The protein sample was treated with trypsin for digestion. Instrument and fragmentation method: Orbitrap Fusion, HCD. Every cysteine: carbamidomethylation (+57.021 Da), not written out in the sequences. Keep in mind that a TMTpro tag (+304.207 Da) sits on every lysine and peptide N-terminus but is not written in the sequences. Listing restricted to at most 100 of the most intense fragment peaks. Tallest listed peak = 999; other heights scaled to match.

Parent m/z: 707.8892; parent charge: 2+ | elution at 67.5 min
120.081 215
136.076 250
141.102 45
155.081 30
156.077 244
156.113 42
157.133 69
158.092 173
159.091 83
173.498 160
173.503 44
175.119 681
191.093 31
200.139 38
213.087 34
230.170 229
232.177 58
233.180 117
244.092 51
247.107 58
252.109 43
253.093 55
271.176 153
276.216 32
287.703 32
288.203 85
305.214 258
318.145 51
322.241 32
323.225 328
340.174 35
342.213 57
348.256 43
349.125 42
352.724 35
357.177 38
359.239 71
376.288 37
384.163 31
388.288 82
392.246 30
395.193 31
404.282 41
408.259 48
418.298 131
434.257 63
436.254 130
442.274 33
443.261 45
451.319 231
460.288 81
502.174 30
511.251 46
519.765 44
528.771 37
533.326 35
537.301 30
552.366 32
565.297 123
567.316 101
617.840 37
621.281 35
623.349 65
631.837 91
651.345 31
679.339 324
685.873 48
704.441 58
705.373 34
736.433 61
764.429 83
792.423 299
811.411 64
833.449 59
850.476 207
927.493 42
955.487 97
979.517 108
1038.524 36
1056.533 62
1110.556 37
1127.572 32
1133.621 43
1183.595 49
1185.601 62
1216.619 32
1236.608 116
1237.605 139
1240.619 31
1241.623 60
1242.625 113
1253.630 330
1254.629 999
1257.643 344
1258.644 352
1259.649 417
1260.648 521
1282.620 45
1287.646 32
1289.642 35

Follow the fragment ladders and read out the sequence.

The precursor appears at m/z 707.8892 with charge 2+; its neutral mass is 1413.764 Da.

Beginning at water plus a proton (19.018), read the y ions from the C-terminus:
y1 175.119: +156.101 = R
y2 288.203: +113.084 = L/I
y3 359.239: +71.036 = A
y4 460.288: +101.049 = T
y5 623.349: +163.061 = Y
y6 736.433: +113.084 = L/I
y7 850.476: +114.043 = N
y8 979.517: +129.041 = E
Gap from the last y ion to MH+: 435.25 = M with the terminal +304.21

With a proton (1.007) as the starting point, the b ladder from the N-terminus reads:
b1 436.254: +435.247 = M with the terminal +304.21
b2 565.297: +129.043 = E
b3 679.339: +114.042 = N
b4 792.423: +113.084 = L/I
b5 955.487: +163.064 = Y
b6 1056.533: +101.046 = T
b7 1127.572: +71.039 = A
Going from the last b ion to the whole peptide (MH+ minus water): 269.19 = a gap consistent with L/I + R

Match: MENLYTALR, calculated mass 1413.761 Da. The ladders do not distinguish L from I.

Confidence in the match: near certain
Ions assigned:
175.119 → y1
679.339 → b3
792.423 → b4
305.214 → intact tag
136.076 → immonium Y
850.476 → y7
158.092 → y1-NH3
271.176 → y2-NH3
436.254 → b1
565.297 → b2
979.517 → y8
955.487 → b5
288.203 → y2
764.429 → a4
460.288 → y4
359.239 → y3
623.349 → y5
1056.533 → b6
736.433 → y6
833.449 → y7-NH3
342.213 → y3-NH3
408.259 → a1
443.261 → y4-NH3
927.493 → a5
357.177 → ENL internal
1038.524 → b6-H2O
442.274 → y4-H2O
1127.572 → b7
651.345 → a3
537.301 → a2